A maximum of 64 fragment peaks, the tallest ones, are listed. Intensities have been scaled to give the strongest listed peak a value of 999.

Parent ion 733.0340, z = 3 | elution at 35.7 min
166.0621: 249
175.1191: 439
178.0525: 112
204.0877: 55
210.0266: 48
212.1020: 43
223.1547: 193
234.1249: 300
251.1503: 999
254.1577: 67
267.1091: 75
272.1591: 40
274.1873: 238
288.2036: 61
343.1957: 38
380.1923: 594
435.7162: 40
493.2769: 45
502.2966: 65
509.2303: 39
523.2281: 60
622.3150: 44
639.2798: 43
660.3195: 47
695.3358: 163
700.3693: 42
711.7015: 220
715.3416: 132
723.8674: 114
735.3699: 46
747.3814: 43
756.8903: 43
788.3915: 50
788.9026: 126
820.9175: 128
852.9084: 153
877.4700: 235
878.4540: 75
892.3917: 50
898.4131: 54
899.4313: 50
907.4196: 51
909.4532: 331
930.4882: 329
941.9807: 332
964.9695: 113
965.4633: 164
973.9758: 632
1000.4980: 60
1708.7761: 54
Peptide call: LHELQ[Deamidated]EKLSPLGEEM[Oxidation]RDR [fair] / LHELQ[Deamidated]EKLSP[Oxidation]LGEEMRDR [speculative]
Protein: Apolipoprotein A-I (APOA1, P02647)
Peak assignments (first sequence): 175.1191 [y1], 723.8674 [y12^2+], 788.3915 [y13^2+], 852.9084 [y14^2+], 909.4532 [y15^2+], 973.9758 [y16^2+], 695.3358 [y17^3+], 251.1503 [b2], 380.1923 [b3], 493.2769 [b4], 622.3150 [b5], 820.9175 [y14-64^2+], 941.9807 [y16-64^2+], 964.9695 [y16-18^2+], 965.4633 [y16-17^2+], 223.1547 [a2], 711.7015 [prec-64^3+], 267.1091 [HE internal], 509.2303 [HELQ[Deamidated] internal]

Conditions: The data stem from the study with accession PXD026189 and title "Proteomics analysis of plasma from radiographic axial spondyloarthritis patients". The sample analysed here came from Homo sapiens. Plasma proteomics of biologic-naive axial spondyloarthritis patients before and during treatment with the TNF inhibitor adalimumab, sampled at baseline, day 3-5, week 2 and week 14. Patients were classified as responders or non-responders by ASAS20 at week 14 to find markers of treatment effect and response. The sample: material: depleted plasma; treatment: adalimumab; clinical group: axial spondyloarthritis, non-responder. The proteins underwent trypsin digestion. Note that the instrument was Q Exactive HF.